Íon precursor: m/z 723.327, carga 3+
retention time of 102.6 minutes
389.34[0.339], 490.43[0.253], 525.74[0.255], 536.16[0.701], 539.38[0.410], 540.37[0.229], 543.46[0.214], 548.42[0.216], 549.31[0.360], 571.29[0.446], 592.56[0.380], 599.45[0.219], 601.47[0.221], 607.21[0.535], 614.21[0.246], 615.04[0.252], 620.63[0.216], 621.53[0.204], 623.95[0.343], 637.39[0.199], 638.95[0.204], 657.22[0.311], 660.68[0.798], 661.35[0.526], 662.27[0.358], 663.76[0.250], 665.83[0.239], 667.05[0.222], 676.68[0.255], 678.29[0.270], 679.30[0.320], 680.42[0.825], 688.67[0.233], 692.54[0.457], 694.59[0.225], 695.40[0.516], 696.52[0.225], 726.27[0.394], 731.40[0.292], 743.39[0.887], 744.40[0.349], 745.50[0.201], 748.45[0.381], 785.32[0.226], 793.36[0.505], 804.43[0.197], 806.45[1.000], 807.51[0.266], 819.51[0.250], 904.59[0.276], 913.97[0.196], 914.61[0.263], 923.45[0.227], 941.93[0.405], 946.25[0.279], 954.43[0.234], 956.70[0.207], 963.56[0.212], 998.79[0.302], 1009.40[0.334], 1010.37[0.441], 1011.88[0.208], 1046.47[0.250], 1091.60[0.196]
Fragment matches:
y_4	536.16
y_5 +A	607.21
y_6 +A	678.29
y_7 +D	793.36
y_9 +SE	1009.40
y_14^2	806.45
b_6	743.39
b_9 +TSD	1046.47
b_11^2 +IS	623.95
b_17^2	946.25
b_18^2 +M	1011.88
b_10-H2O^2	571.29
b_12-H2O^2	679.30
b_6+i	744.40
Interpretation: DNLTLWTSDISEDAAEEMK - probable, 90%
Modified residues: none
Calculated mass: 2166.9627 Da
Bond coverage: 11 of 18
Neutral mass: 2166.959 Da
Order not fixed by the main ion series: D1-L5, T7-D9

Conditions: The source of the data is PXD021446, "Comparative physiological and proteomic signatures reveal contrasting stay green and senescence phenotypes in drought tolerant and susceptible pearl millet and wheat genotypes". Organisms in this study: Triticum aestivum and [Pennisetum] glaucum subsp. monodii. Experimental condition: extract: total protein, SDS-PAGE pre-fractionated, in-gel tryptic digest. Digestion: trypsin. Fragment spectra were generated by CID and measured on LTQ Orbitrap Elite. The fragment scans are low resolution (about ±0.5 m/z).